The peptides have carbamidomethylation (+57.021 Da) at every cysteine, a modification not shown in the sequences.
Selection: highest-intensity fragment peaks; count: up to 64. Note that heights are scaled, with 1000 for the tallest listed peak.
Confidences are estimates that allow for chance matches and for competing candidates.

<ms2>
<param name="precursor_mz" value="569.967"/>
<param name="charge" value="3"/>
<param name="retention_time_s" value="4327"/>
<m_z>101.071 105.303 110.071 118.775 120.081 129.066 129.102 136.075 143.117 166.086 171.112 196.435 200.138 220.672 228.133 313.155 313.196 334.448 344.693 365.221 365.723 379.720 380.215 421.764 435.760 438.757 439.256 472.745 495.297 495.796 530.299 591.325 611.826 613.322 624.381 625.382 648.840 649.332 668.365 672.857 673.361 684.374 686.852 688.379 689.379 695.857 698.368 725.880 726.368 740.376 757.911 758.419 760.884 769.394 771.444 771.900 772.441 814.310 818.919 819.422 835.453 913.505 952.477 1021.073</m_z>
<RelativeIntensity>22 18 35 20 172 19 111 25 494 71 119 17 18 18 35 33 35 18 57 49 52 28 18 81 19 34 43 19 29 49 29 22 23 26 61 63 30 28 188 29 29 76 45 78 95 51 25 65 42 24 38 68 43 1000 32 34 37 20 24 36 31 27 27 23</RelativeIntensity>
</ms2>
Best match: AVSDLNRAGQRQVFF
P(correct): 0.99
Mods: none | Chemical formula: C75H118N24O22 | Cleavages seen: 8 of 14 | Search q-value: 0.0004 | Measured neutral mass: 1706.879 Da | Order not fixed by the main ion series: N6-Q12
Annotation:
y1 166.086
y2 313.155
y10²⁺ 611.826
y11²⁺ 668.365
y12²⁺ 725.880
y13²⁺ 769.394
y14²⁺ 818.919
b2 171.112
b12²⁺ 648.840
b13²⁺ 698.368
b14²⁺ 771.900
y13-NH3²⁺ 760.884
a2 143.117
internal AG 129.066
internal LN-CO 200.138
internal LN 228.133
immonium Q 101.071
immonium F 120.081
y14²⁺ 13C 819.422

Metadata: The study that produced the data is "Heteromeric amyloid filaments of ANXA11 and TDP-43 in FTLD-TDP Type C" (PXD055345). The sample under study is from Homo sapiens. Recorded for this sample: material: prefrontal cortex, sarkosyl-insoluble filament extract; clinical group: FTLD-TDP type C; extract: sarkosyl-insoluble, chymotrypsin digest; fraction: 5. The peptides come from proteins digested with chymotrypsin. Precursors were fragmented using HCD; instrument: Q Exactive Plus.